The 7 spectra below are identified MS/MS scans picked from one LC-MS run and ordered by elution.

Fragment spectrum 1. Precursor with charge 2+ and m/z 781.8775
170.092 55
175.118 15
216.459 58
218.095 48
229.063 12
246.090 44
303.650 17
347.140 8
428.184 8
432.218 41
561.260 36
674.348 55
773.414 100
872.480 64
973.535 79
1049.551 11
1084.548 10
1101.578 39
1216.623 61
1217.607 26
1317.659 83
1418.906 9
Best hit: NMTDQTVVLEAGER
Posterior probability: 99%
Not ruled out: none found
Modified residues: none | Monoisotopic mass: 1561.7406 Da | Backbone bonds with an ion: 10 of 13
Fragment annotation: 175.118 y(1), 218.095 a(2), 229.063 b(2)-NH3, 246.090 b(2), 347.140 b(3), 432.218 y(4), 561.260 y(5), 674.348 y(6), 773.414 y(7), 872.480 y(8), 973.535 y(9), 1084.548 y(10)-NH3, 1101.578 y(10), 1216.623 y(11), 1317.659 y(12)

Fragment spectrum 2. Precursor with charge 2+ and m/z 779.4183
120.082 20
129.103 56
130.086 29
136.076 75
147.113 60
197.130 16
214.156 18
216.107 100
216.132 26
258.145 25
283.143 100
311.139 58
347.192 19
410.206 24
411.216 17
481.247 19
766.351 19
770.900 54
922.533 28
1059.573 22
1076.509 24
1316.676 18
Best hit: QLQEHFLTTLAEK
Posterior probability: 90%
Not ruled out: none found
Modified residues: none | Monoisotopic mass: 1556.8199 Da | Backbone bonds with an ion: 5 of 12 | Protein: Esterase family protein (IGS65_001445, A0AAX1K348)
Fragment annotation: 120.082 imm F, 129.103 y(1)-H2O, 130.086 y(1)-NH3, 147.113 y(1), 214.156 a(2), 258.145 y(2)-H2O, 347.192 y(3), 481.247 b(4)-H2O, 766.351 b(6)-NH3, 770.900 precursor-NH3++, 922.533 y(8), 1059.573 y(9), 1316.676 y(11)

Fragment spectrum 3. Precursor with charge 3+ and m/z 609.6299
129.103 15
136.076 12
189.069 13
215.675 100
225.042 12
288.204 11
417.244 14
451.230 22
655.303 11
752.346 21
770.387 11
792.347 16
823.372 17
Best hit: VHDVPEDLVAPYESEK
Posterior probability: 90%
Not ruled out: none found
Modified residues: none | Monoisotopic mass: 1825.8734 Da | Backbone bonds with an ion: 5 of 15 | Protein: Acyl-[acyl-carrier-protein] thioesterase (IGS65_001560, A0AAX1K3G6)
Fragment annotation: 129.103 y(1)-H2O, 136.076 imm Y, 451.230 b(4), 655.303 y(5), 752.346 y(6), 792.347 b(7), 823.372 y(7)

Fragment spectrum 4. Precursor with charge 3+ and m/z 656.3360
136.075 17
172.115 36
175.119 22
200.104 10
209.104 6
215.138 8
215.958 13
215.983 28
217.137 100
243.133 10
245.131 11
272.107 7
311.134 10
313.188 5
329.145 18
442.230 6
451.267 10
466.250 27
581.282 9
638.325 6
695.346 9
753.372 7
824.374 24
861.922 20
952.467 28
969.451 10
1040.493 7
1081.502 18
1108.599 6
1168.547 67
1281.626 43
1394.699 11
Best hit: MLEAQLLSEKEEDIYR
Posterior probability: 90%
Not ruled out: none found
Modified residues: none | Monoisotopic mass: 1965.9717 Da | Backbone bonds with an ion: 10 of 15 | Protein: Mini-ribonuclease 3 (mrnC, A0AAX1K2I1)
Fragment annotation: 136.075 imm Y, 175.119 y(1), 200.104 internal AQ, 215.138 internal LE-CO, 217.137 a(2), 243.133 internal LE, 245.131 b(2), 311.134 internal EAQ-H2O, 313.188 internal AQL, 329.145 internal EAQ, 442.230 internal LEAQ, 451.267 y(3), 695.346 y(5), 753.372 y(12)-NH3++, 824.374 y(6), 861.922 y(14)++, 952.467 y(7), 1081.502 y(8), 1168.547 y(9), 1281.626 y(10), 1394.699 y(11)

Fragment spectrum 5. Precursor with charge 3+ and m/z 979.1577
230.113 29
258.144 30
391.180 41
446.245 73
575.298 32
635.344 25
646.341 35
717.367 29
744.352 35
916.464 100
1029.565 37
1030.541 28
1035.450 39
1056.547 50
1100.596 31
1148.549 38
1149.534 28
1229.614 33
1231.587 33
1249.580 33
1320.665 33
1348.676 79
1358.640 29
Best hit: EREETVGSFITVTQEEALAQAAAIDEK
Posterior probability: 90%
Not ruled out: none found
Modified residues: none | Monoisotopic mass: 2934.4458 Da | Backbone bonds with an ion: 13 of 26 | Protein: Glutamyl-tRNA(Gln) amidotransferase subunit A (gatA, Q8DSG5)
Fragment annotation: 230.113 internal TQ, 258.144 y(2)-H2O, 391.180 y(3), 575.298 y(5), 646.341 y(6), 717.367 y(7), 744.352 b(6), 916.464 y(9), 1029.565 y(10), 1035.450 b(9), 1100.596 y(11), 1148.549 b(10), 1229.614 y(12), 1231.587 b(11)-H2O, 1249.580 b(11), 1320.665 a(12), 1348.676 b(12)

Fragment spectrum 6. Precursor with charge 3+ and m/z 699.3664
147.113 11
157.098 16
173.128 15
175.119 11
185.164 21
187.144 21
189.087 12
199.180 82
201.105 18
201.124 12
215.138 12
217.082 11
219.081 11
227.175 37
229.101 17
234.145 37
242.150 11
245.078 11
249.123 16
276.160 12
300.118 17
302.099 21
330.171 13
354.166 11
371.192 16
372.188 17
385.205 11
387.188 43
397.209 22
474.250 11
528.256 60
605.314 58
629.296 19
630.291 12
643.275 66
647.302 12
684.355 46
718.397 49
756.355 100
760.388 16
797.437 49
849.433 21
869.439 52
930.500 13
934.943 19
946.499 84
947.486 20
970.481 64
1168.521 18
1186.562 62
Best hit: LIGVDEGLISETLIDMYSK
Posterior probability: 99%
Not ruled out: none found
Modified residues: none | Monoisotopic mass: 2095.0759 Da | Backbone bonds with an ion: 12 of 18 | Protein: L-threonine dehydratase (ilvA, A0AAX1K1M0)
Fragment annotation: 147.113 y(1), 157.098 internal GV, 173.128 internal IS-CO, 187.144 internal TL-CO, 189.087 internal SE-CO, 199.180 a(2), 201.124 internal IS, 215.138 internal TL, 217.082 internal SE, 227.175 b(2), 234.145 y(2), 245.078 internal DE, 302.099 internal DEG, 385.205 internal IGVD, 397.209 y(3), 528.256 y(4), 643.275 y(5), 684.355 b(7), 756.355 y(6), 797.437 b(8), 869.439 y(7), 970.481 y(8), 1186.562 y(10)

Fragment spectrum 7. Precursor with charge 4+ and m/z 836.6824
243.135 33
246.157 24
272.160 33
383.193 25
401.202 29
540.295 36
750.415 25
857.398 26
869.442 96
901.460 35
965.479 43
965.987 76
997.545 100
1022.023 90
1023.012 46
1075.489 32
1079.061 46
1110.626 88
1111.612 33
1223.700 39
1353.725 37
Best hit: SALELGGNDAFLILEDADFELLKDTIFFAR
Posterior probability: 90%
Not ruled out: none found
Modified residues: none | Monoisotopic mass: 3342.7024 Da | Backbone bonds with an ion: 12 of 29 | Protein: NAD-dependent succinate-semialdehyde dehydrogenase (IGS65_007430, A0AAX1K196)
Fragment annotation: 243.135 internal LE, 246.157 y(2), 272.160 b(3), 383.193 b(4)-H2O, 401.202 b(4), 540.295 y(4), 750.415 y(12)++, 857.398 b(9), 869.442 y(7), 965.479 y(16)++, 965.987 y(16)++ isotope, 997.545 y(8), 1022.023 y(17)++, 1110.626 y(9), 1223.700 y(10)

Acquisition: Sample source (organism): Streptococcus mutans serotype C. Sample conditions: material: cytoplasmic membrane; medium: Terleckyj defined medium; genotype: sfp deletion. The digestion used trypsin. Acquisition was done on Q Exactive HF.